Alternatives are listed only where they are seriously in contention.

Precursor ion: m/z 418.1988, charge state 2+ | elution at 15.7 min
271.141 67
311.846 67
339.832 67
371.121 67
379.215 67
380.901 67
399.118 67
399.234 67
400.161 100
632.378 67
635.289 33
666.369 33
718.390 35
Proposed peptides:
1. GGGGGGGGGFR	possible
Peak assignments: b7 at 400.16 | y3 at 379.22

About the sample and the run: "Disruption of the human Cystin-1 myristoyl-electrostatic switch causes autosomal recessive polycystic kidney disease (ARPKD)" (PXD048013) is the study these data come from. The analysed material came from Mus musculus. The study examines how a myristoyl-electrostatic switch regulates trafficking of cystin, the protein mutated in a form of autosomal recessive polycystic kidney disease. Tandem affinity purification of tagged bait proteins from stable mouse cell lines, followed by mass spectrometry, was used to find cystin-interacting partners, with negative-control pull-downs for comparison. Sample conditions: material: tandem affinity purification eluate from stable cell line lysate. The peptides come from proteins digested with trypsin. Instrument: TripleTOF 5600.